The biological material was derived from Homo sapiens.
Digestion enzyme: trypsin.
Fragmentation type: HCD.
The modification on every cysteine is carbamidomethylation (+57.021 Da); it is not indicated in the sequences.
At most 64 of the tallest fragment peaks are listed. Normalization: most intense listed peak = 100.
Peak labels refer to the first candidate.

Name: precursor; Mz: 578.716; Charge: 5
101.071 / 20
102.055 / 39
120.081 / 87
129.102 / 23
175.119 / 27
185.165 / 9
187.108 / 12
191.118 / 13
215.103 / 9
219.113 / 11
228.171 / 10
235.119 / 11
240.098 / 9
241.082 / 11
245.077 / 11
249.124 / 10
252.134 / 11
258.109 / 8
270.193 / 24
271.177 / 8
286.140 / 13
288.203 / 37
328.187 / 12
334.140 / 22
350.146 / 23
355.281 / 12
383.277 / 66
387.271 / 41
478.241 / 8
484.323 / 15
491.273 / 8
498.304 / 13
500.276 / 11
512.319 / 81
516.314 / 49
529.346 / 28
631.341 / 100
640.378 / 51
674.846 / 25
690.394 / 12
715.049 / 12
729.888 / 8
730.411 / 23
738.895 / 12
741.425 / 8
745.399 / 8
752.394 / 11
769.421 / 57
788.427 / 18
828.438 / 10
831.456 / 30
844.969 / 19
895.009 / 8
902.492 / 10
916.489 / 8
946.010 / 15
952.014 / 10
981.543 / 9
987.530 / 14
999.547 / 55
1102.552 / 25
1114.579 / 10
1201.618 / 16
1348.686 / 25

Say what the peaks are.
175.119 is y1 | 288.203 is y2 | 387.271 is y3 | 516.314 is y4 | 631.341 is y5 | 730.411 is y6 | 831.456 is y7 | 902.492 is y8 | 999.547 is y9 | 500.276 is y9²⁺ | 1114.579 is y10 | 1348.686 is y12 | 674.846 is y12²⁺ | 738.895 is y13²⁺ | 788.427 is y14²⁺ | 844.969 is y15²⁺ | 952.014 is y17²⁺ | 270.193 is b2 | 383.277 is b3 | 512.319 is b4 | 640.378 is b5 | 769.421 is b6 | 916.489 is b7 | 987.530 is b8 | 1102.552 is b9 | 1201.618 is b10 | 946.010 is b16²⁺ | 271.177 is y2-NH3 | 498.304 is y4-H2O | 981.543 is y9-H2O | 491.273 is y9-H2O²⁺ | 729.888 is y13-H2O²⁺ | 752.394 is b6-NH3 | 355.281 is a3 | 484.323 is a4 | 741.425 is a6 | 187.108 is internal DV-CO | 191.118 is internal FA-CO | 215.103 is internal DV | 219.113 is internal FA | 228.171 is internal VK | 235.119 is internal PH | 240.098 is internal EQ-H2O | 245.077 is internal DE | 258.109 is internal EQ | 286.140 is internal ADV | 328.187 is internal DVI | 334.140 is internal FAD | 350.146 is internal PHD | 478.241 is internal KPHD | 101.071 is Imm-Q | 102.055 is Imm-E | 120.081 is Imm-F

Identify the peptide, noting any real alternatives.
RLLEQEFADVIVKPHDPATVDEVLR
Assignment confidence: 99%

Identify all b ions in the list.
b2, b3, b4, b5, b6, b7, b8, b9, b10 and b16.

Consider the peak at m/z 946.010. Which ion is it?
That peak, m/z 946.010, is b16²⁺: the first 16 residues (RLLEQEFADVIVKPHD), charge 2+.